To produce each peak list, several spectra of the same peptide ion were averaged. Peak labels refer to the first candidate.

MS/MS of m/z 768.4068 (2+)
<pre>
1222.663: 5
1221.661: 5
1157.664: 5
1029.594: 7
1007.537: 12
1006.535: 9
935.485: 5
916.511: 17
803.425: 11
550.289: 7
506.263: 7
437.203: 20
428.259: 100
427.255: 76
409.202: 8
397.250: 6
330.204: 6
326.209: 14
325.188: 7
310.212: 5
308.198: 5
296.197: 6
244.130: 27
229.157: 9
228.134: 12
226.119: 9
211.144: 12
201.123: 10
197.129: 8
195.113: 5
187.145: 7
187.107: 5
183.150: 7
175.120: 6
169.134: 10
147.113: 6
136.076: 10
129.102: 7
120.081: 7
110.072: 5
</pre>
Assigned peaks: 175.120 -> y1 | 803.425 -> y7 | 916.511 -> y8 | 1029.594 -> y9 | 1157.664 -> y10 | 136.076 -> Y immonium
Suggested sequence: YSQQILTLVDEAR [90%]
Mods: none; Share of listed intensity explained: 11%; Residues whose order the peaks leave open: Y1-Q3, T7-A12

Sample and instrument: Sample: Escherichia coli. Fragmentation mode: HCD.